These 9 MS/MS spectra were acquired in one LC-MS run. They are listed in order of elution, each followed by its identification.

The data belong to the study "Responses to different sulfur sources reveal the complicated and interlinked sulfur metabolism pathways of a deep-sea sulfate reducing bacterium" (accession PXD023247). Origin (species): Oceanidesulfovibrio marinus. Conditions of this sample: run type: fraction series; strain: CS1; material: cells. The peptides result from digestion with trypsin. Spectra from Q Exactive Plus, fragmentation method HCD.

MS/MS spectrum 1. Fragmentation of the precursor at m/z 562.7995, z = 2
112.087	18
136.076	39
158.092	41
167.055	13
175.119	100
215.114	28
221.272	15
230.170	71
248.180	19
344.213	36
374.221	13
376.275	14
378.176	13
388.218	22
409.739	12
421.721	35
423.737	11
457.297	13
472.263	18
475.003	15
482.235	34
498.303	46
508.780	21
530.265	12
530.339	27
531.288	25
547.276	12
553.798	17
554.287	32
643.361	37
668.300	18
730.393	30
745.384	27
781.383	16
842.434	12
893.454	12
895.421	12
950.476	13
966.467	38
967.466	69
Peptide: [TMT6plex]-NLGESYGR (99%)
Ions assigned: 175.119 y1 +R; 482.235 y4 +SYG; 668.300 y6 +GE; 781.383 y7 +L; 344.213 b1 +[TMT6plex]-N; 457.297 b2 +L; 643.361 b4 +GE; 730.393 b5 +S; 893.454 b6 +Y; 950.476 b7 +G; 158.092 y1-NH3; 215.114 y2-NH3; 378.176 y3-NH3; 553.798 precursor-H2O 2+; 554.287 precursor-NH3 2+; 112.087 imm R-NH3; 136.076 imm Y; 230.170 tag ion

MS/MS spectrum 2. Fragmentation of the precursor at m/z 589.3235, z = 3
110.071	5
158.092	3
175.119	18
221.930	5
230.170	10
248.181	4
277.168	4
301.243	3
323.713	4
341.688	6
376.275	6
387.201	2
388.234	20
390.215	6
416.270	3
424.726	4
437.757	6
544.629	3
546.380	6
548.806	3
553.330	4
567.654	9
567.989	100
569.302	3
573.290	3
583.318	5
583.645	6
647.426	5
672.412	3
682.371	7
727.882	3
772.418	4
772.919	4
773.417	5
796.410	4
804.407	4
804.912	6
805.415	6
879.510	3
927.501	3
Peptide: [TMT6plex]-VETLM[Oxidation]GDENK[TMT6plex]R (90%)
Ions assigned: 175.119 y1 +R; 323.713 y3 2+ +NK[TMT6plex]; 388.234 y4 2+ +E; 672.412 b4; 158.092 y1-NH3; 927.501 b7-CH4SO; 301.243 a1; 567.989 precursor-CH4SO 3+; 583.318 precursor-H2O 3+; 583.645 precursor-NH3 3+; 230.170 tag ion

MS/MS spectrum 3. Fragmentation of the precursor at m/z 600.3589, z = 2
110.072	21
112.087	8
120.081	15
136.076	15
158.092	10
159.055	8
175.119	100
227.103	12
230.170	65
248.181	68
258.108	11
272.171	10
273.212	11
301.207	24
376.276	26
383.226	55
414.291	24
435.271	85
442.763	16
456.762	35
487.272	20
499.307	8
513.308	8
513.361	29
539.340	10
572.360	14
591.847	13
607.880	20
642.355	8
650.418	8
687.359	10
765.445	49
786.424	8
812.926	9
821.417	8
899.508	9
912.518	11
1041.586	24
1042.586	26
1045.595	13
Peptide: [TMT6plex]-ALVHDFIR (99%)
Ions assigned: 175.119 y1 +R; 435.271 y3 +FI; 687.359 y5 +HD; 786.424 y6 +V; 899.508 y7 +L; 301.207 b1 +[TMT6plex]-A; 414.291 b2 +L; 513.361 b3 +V; 650.418 b4 +H; 765.445 b5 +D; 383.226 b5 2+; 912.518 b6 +F; 456.762 b6 2+; 158.092 y1-NH3; 273.212 a1; 591.847 precursor-NH3 2+; 110.072 imm H; 112.087 imm R-NH3; 120.081 imm F; 230.170 tag ion

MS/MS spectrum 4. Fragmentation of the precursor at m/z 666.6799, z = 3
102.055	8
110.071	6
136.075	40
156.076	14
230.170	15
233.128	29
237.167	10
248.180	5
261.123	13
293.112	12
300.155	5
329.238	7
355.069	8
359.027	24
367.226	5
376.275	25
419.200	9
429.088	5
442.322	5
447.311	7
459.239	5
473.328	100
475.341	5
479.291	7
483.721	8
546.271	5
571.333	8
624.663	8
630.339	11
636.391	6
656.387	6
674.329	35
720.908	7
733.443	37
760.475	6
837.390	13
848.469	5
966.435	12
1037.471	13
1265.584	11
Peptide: [TMT6plex]-NDSQYEALDPYPK[TMT6plex] (99%)
Ions assigned: 376.275 y1 +K[TMT6plex]; 473.328 y2 +P; 237.167 y2 2+; 636.391 y3 +Y; 733.443 y4 +P; 367.226 y4 2+; 848.469 y5 +D; 459.239 b2 +[TMT6plex]-ND; 546.271 b3 +S; 674.329 b4 +Q; 837.390 b5 +Y; 966.435 b6 +E; 1037.471 b7 +A; 1265.584 b9 +LD; 233.128 internal PY-CO; 261.123 internal PY; 293.112 internal YE; 300.155 internal ALD; 102.055 imm E; 136.075 imm Y; 230.170 tag ion

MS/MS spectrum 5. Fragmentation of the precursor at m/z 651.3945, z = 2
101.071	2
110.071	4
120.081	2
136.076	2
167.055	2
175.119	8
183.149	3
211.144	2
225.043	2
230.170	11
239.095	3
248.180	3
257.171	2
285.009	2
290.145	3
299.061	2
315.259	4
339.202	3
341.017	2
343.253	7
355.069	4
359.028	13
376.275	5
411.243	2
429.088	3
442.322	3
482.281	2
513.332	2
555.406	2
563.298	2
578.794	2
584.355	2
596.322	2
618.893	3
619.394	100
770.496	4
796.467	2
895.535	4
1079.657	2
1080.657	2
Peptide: [TMT6plex]-IVISQPLM[Oxidation]R (90%)
Ions assigned: 175.119 y1 +R; 343.253 b1 +[TMT6plex]-I; 442.322 b2 +V; 555.406 b3 +I; 770.496 b5 +SQ; 796.467 y7-CH4SO; 895.535 y8-CH4SO; 315.259 a1; 619.394 precursor-CH4SO 2+; 101.071 imm Q; 230.170 tag ion

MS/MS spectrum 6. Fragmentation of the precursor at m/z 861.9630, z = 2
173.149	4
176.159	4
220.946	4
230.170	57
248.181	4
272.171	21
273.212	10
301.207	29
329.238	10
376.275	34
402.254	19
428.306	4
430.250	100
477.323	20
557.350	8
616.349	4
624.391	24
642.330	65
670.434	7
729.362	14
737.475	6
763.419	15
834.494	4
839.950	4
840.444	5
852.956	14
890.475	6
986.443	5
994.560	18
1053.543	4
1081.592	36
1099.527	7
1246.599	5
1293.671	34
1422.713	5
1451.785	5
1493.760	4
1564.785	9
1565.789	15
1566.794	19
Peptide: [TMT6plex]-AEPDSPC[Carbamidomethyl]IFTK[TMT6plex] (99%)
Ions assigned: 376.275 y1 +K[TMT6plex]; 477.323 y2 +T; 624.391 y3 +F; 737.475 y4 +I; 994.560 y6 +PC[Carbamidomethyl]; 1081.592 y7 +S; 1293.671 y9 +PD; 1422.713 y10 +E; 301.207 b1 +[TMT6plex]-A; 430.250 b2 +E; 642.330 b4 +PD; 729.362 b5 +S; 986.443 b7 +PC[Carbamidomethyl]; 1099.527 b8 +I; 1246.599 b9 +F; 273.212 a1; 402.254 a2; 852.956 precursor-H2O 2+; 230.170 tag ion

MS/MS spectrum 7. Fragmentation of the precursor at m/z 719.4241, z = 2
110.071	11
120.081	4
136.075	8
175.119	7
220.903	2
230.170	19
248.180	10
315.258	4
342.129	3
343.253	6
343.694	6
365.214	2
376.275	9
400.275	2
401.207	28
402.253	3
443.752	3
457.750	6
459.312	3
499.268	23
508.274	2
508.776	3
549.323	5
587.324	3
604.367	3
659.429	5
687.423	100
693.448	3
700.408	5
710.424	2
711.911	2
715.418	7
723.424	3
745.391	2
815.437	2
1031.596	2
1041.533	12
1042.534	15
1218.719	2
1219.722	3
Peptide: [TMT6plex]-LGSLDSLM[Oxidation]K[TMT6plex] (90%)
Ions assigned: 376.275 y1 +K[TMT6plex]; 723.424 y4 +SLM[Oxidation]; 343.253 b1 +[TMT6plex]-L; 400.275 b2 +G; 715.418 b5 +SLD; 659.429 y4-CH4SO; 1031.596 y8-CH4SO; 315.258 a1; 459.312 a3; 687.423 a5; 230.170 tag ion

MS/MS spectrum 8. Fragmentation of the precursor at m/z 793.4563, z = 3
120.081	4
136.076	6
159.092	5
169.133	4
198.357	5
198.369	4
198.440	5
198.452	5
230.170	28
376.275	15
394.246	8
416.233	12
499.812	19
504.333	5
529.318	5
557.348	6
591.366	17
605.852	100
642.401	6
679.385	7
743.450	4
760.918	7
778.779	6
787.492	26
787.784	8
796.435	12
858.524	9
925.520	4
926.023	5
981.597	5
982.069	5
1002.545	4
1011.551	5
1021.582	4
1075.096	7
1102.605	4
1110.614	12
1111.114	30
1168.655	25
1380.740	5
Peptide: [TMT6plex]-GEILTVRPDFYAPVSQK[TMT6plex] (99%)
Ions assigned: 376.275 y1 +K[TMT6plex]; 504.333 y2 +Q; 591.366 y3 +S; 787.492 y5 +PV; 394.246 y5 2+; 858.524 y6 +A; 1021.582 y7 +Y; 1168.655 y8 +F; 1380.740 y10 +PD; 925.520 y14 2+; 982.069 y15 2+ +I; 416.233 b2 +[TMT6plex]-GE; 529.318 b3 +I; 642.401 b4 +L; 743.450 b5 +T; 499.812 b7 2+ +VR; 605.852 b9 2+ +PD; 679.385 b10 2+ +F; 760.918 b11 2+ +Y; 796.435 b12 2+ +A; 981.597 b7-NH3; 787.784 precursor-NH3 3+; 120.081 imm F; 136.076 imm Y; 230.170 tag ion; 926.023 y14 2+ isotope

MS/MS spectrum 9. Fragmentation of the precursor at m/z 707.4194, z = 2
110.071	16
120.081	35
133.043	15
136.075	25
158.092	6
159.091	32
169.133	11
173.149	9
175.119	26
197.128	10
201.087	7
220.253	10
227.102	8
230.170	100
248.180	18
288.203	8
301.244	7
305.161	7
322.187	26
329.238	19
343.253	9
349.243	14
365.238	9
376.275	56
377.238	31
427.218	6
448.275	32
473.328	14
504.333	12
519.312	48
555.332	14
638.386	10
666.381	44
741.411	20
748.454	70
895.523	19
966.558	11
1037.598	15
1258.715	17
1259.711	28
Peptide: [TMT6plex]-FAAFPFQK[TMT6plex] (99%)
Ions assigned: 376.275 y1 +K[TMT6plex]; 504.333 y2 +Q; 748.454 y4 +PF; 895.523 y5 +F; 966.558 y6 +A; 1037.598 y7 +A; 377.238 b1 +[TMT6plex]-F; 448.275 b2 +A; 519.312 b3 +A; 666.381 b4 +F; 349.243 a1; 638.386 a4; 120.081 imm F; 230.170 tag ion